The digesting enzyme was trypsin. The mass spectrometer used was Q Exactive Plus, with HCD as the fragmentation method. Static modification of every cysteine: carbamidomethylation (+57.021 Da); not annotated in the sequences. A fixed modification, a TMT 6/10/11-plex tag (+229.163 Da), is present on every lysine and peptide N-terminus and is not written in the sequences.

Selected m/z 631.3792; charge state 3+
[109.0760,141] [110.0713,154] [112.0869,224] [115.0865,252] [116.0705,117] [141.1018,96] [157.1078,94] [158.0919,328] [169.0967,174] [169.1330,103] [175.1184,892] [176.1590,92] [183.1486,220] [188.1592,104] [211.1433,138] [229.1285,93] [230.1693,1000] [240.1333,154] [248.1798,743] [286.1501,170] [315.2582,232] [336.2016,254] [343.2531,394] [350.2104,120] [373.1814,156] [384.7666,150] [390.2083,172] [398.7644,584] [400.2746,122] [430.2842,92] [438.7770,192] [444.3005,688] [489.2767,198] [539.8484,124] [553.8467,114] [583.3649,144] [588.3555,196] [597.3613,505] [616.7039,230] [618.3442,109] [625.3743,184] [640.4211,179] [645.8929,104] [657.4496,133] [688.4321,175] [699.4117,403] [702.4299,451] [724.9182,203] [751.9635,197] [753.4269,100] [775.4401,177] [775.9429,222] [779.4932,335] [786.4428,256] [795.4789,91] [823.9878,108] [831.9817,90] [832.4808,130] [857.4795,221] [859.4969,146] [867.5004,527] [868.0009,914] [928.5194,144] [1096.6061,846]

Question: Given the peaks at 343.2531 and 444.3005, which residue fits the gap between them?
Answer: Gap: 101.0474 | Match: threonine (T) | Residue mass: 101.0477

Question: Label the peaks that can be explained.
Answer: imm R-17 at 112.0869, internal PA-28 at 141.1018, y1-18 at 157.1078, y1-17 at 158.0919, internal PA at 169.0967, y1 at 175.1184, internal PI-28 at 183.1486, internal PI at 211.1433, y2-17 at 229.1285, cleaved tag at 230.1693, internal PAA at 240.1333, y3-17 at 286.1501, a1 at 315.2582, b1 at 343.2531, y7^2 at 350.2104, y4-17 at 373.1814, y4 at 390.2083, b5^2 at 398.7644, b6-17^2 at 438.7770, b2 at 444.3005, y5 at 489.2767, b9^2 at 553.8467, b10-18^2 at 588.3555, b10^2 at 597.3613, y13-17^2 at 618.3442, parent-18^3 at 625.3743, b4 at 640.4211, b11^2 at 645.8929, y7 at 699.4117, b12^2 at 702.4299, y15^2 at 724.9182, b13^2 at 751.9635, y16^2 at 775.4401, y16^2 iso1 at 775.9429, b5-17 at 779.4932, y8 at 786.4428, b14^2 at 795.4789, b15^2 at 823.9878, y9 at 857.4795, y10 at 928.5194, y12 at 1096.6061

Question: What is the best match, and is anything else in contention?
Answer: LTPVRPAAASPIVSGAR [near certain, 99%]

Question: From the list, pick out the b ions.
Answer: b1, b2, b4, b5, b9, b10, b11, b12, b13, b14 and b15.

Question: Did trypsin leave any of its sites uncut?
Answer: No site was missed.

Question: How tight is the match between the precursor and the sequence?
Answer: From the calculated m/z, 631.3808, an error of -2.6 ppm follows.

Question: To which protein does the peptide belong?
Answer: Lysine-specific demethylase 2A (Kdm2a, P59997), residues 549 to 565.